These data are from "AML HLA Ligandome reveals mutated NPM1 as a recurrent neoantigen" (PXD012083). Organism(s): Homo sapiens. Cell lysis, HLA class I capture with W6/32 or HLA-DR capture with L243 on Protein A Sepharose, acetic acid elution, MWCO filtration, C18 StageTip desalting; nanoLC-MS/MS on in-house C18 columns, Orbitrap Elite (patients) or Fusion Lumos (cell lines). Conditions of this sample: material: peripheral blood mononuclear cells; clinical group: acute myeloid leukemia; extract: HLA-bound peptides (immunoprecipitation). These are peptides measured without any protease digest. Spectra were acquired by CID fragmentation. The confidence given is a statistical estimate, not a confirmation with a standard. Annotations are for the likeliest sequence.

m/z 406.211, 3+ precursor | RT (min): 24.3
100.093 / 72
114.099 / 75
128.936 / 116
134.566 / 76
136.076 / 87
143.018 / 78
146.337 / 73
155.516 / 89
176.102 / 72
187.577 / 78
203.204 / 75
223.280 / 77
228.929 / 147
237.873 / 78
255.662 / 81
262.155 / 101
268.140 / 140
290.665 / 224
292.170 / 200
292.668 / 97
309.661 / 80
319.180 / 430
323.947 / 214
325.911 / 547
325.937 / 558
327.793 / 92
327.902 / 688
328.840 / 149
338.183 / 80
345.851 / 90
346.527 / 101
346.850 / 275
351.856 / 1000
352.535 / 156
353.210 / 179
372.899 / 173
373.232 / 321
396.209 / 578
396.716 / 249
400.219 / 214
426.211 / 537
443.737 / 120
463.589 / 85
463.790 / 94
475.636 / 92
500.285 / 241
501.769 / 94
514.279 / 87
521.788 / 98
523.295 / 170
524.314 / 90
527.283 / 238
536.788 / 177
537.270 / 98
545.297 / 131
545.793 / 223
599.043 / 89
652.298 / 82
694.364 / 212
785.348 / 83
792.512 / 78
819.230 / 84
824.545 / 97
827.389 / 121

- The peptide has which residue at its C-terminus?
  Y, that is, tyrosine.

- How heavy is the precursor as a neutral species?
  1215.611 Da. Working: subtract the proton mass 1.00728 from the m/z, then multiply by 3.

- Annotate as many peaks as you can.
  338.183 y2 +RY | 523.295 y4 +GK | 262.155 y4^2 | 290.665 y5^2 +G | 319.180 y6^2 +G | 694.364 y7 +G | 396.209 y8^2 +P | 268.140 b2 +[-17.0265]-QR | 426.211 b4 +SA | 136.076 immonium Y

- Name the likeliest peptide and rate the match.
  1. [-17.0265]-QRSAPGGGGKRY [secure, 99%]

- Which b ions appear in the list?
  b2 and b4.

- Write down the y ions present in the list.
  y2, y4, y5, y6, y7 and y8.

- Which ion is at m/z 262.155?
  The annotation at m/z 262.155 is y4^2, which stands for the last 4 residues (GKRY), charge 2+.

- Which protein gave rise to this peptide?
  LIM and SH3 domain protein 1 (LASP1, Q14847), residues 196 to 207.